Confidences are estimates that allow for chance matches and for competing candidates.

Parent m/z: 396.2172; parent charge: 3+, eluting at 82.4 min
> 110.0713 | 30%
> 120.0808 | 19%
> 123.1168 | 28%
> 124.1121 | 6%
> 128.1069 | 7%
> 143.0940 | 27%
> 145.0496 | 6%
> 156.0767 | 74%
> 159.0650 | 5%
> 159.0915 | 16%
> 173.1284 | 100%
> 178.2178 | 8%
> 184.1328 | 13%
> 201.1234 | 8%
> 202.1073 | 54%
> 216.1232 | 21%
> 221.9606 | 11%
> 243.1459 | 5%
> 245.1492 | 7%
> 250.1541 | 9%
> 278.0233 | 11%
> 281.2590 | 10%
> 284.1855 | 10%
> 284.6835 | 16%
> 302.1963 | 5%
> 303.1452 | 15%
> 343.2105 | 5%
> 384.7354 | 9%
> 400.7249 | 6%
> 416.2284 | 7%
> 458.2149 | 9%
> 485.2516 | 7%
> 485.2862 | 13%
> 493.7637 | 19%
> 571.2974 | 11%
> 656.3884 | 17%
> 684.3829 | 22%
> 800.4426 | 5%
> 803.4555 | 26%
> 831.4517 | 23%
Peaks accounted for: y1 (156.0767), y2 (303.1452), y3 (416.2284), y5 2+ (343.2105), y6 (800.4426), y6 2+ (400.7249), y7 2+ (493.7637), b2 (201.1234), y7-NH3 2+ (485.2516), a2 (173.1284), internal-WDR (458.2149), internal-LWDR (571.2974), immonium H (110.0713), immonium F (120.0808), immonium W (159.0915)
Ranked matches: {"SLWDRLIFH": "almost certain, 99%"}
Elemental formula: C57H83N15O13
Share of listed intensity explained: 48%
Species: Homo sapiens
Neutral mass: 1185.630 Da
Order not fixed by the main ion series: S1-L2, R5-L6

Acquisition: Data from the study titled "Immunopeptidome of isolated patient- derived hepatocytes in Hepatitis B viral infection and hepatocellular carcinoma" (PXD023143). Sample origin: Homo sapiens. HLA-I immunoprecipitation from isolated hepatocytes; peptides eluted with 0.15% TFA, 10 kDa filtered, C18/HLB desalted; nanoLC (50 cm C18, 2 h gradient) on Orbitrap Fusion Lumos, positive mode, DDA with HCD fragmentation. Protease: none. These are HCD spectra acquired on Orbitrap Fusion Lumos.